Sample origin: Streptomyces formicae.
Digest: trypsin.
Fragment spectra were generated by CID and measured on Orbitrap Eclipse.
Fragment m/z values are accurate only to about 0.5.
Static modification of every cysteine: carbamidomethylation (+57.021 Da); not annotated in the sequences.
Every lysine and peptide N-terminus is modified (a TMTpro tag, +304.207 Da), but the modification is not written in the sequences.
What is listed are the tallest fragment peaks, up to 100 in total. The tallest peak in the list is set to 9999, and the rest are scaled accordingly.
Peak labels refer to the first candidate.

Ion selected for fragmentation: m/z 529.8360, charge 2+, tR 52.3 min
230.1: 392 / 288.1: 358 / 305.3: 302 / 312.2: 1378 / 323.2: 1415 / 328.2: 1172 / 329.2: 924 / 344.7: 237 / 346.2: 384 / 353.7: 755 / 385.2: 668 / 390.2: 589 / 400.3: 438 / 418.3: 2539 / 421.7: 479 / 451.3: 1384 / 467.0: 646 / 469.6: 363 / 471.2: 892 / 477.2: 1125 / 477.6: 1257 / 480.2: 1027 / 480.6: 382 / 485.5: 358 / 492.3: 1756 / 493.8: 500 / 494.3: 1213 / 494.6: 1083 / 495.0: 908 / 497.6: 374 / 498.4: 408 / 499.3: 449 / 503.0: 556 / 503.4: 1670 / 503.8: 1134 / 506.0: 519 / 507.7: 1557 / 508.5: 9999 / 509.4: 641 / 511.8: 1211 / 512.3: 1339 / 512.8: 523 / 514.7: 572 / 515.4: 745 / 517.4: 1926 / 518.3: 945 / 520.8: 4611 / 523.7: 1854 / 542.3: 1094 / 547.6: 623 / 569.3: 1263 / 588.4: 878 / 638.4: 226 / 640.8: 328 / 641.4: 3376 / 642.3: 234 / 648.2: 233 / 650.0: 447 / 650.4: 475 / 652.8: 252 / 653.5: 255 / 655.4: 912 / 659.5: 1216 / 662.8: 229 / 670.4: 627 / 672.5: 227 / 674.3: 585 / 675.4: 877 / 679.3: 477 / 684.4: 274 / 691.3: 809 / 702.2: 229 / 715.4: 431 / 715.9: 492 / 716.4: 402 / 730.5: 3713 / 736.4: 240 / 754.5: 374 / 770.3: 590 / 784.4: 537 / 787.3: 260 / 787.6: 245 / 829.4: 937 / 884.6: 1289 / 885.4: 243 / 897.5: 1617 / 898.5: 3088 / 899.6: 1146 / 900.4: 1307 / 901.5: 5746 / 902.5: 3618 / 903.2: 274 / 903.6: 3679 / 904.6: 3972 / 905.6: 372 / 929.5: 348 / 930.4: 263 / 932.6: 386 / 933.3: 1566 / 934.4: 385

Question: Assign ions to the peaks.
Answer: 329.2 y3, 400.3 y4, 471.2 y5, 542.3 y6, 641.4 y7, 418.3 b1, 517.4 b2, 588.4 b3, 659.5 b4, 730.5 b5, 884.6 b7, 312.2 y3-NH3, 499.3 b2-H2O, 390.2 a1, 520.8 parent-H2O 2+, 642.3 y7 isotope, 885.4 b7 isotope

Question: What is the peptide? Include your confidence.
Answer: LVAAAPGR (99%)

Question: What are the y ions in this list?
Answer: y3, y4, y5, y6 and y7.

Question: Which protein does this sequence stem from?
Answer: Uncharacterized protein (KY5_1606c, A0A291Q5A4), residues 457 to 464.